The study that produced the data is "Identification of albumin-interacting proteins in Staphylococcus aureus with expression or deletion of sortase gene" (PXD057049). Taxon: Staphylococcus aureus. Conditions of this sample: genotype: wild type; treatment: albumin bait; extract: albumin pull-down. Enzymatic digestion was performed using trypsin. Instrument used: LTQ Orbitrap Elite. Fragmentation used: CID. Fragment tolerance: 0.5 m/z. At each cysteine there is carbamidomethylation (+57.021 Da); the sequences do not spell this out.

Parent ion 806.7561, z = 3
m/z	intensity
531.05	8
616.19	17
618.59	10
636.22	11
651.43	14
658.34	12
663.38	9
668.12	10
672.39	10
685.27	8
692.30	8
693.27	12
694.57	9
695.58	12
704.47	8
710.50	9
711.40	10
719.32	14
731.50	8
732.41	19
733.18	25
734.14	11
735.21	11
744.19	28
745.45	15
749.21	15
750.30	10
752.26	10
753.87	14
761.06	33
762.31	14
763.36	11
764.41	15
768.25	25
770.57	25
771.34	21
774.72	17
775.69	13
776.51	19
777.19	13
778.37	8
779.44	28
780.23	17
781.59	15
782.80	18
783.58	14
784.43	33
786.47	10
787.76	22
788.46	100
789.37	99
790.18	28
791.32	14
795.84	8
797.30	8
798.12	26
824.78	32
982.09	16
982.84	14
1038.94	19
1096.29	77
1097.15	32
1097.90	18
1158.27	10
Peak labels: 616.19 (y5); 618.59 (y10^2); 658.34 (b6); 668.12 (y11^2); 731.50 (y19^3); 732.41 (y12^2); 745.45 (y6); 768.25 (y13^2); 824.78 (y14^2); 982.09 (y17^2); 1096.29 (y19^2)
Call: NLDLDSIIAEVKAQYEE[Methyl]IANR
Conf.: 25%
Close rivals: NLDLDSIIAEVKAQYE[Methyl]EIANR [5%]; none of these [70%]
Localization is not certain.
Measured neutral mass: 2417.246 Da